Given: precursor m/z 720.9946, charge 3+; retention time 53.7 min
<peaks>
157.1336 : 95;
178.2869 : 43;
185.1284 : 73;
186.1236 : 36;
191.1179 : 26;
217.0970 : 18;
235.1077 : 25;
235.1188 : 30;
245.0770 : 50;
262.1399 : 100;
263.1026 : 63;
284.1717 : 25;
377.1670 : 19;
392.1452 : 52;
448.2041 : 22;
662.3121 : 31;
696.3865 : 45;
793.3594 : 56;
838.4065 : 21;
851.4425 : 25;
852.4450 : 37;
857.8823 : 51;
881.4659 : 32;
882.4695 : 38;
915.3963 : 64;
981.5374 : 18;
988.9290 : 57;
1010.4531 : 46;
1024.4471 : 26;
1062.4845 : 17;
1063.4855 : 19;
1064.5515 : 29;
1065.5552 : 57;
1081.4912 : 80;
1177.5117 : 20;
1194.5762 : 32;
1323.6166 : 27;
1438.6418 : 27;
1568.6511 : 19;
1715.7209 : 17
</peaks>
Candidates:
  LAFDEFDELAGDRAYADDK: 99%
Modifications: none
Monoisotopic mass: 2159.9647 Da
Error: -1.3 ppm
Matched intensity: 67%
Backbone bonds with an ion: 14 of 18
Species: Escherichia coli
Measured neutral mass: 2159.962 Da
Assigned peaks: y2 (262.1399) | y3 (377.1670) | y4 (448.2041) | y7 (838.4065) | y9 (1010.4531) | y10 (1081.4912) | y11 (1194.5762) | y12 (1323.6166) | y12(2+) (662.3121) | y13 (1438.6418) | y14(2+) (793.3594) | y15(2+) (857.8823) | y16(2+) (915.3963) | y17(2+) (988.9290) | y18(2+) (1024.4471) | b2 (185.1284) | y10-H2O (1063.4855) | b9-H2O (1062.4845) | a2 (157.1336) | int AY (235.1077) | int DE (245.0770) | int FD (263.1026) | int FDE (392.1452)

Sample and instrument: The material is from Escherichia coli. Digestion enzyme: trypsin. The instrument was Orbitrap Fusion Lumos.